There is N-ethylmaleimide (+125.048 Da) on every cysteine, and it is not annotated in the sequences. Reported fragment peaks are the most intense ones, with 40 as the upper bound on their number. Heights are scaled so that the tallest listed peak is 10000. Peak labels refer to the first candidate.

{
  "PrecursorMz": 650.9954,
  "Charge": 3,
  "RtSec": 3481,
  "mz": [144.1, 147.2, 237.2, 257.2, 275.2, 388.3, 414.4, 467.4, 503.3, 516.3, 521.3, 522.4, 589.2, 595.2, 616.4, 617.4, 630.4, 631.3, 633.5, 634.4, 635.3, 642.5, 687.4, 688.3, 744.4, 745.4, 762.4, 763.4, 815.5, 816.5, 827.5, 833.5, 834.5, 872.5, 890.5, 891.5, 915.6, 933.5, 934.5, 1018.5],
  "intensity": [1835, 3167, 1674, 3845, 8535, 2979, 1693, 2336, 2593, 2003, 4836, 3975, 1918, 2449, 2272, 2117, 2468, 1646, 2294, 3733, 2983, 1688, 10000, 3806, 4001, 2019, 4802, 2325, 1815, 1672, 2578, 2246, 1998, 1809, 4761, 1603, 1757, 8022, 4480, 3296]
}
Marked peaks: 147.2 y1+
Proposed sequence: NLTQIYTDWANHYLAK
Match probability: 40%
Neutral mass: 1949.964 Da

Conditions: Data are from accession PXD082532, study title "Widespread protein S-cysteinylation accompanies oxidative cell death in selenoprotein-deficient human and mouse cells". Organisms in this study: Homo sapiens and Mus musculus. Proteins were cut into peptides with trypsin. The measurements used Orbitrap Fusion Lumos as the mass spectrometer and HCD for fragmentation. Expect fragment mass errors of up to 0.5 m/z.